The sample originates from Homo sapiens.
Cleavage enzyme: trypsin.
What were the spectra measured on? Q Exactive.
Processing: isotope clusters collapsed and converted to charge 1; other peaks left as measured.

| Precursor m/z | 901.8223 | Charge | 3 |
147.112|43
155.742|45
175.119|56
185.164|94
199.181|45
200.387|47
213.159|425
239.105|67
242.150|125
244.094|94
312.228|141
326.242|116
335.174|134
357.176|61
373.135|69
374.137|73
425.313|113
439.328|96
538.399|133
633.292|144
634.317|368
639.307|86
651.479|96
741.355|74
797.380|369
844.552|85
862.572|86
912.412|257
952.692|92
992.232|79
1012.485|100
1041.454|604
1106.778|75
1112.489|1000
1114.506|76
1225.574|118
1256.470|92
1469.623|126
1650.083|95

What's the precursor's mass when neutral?
The neutral mass is 2702.445 Da, from (m/z − 1.00728) × 3.

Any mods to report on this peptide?
None to report.

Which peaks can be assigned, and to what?
y1 at 147.11; y3 at 335.17; y6 at 634.32; y7 at 797.38; y8 at 912.41; y9 at 1041.45; y10 at 1112.49; y11 at 1225.57; b2 at 213.16; b3 at 312.23; b4 at 425.31; b5 at 538.40; b6 at 651.48; b8-H2O at 862.57; a2 at 185.16; LQ internal at 242.15; QD internal at 244.09; LVI internal at 326.24; LQD internal at 357.18; QDE internal at 373.14; LVIL internal at 439.33

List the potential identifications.
VLVILLQTLLQDEIAEDYGELGMK (99%)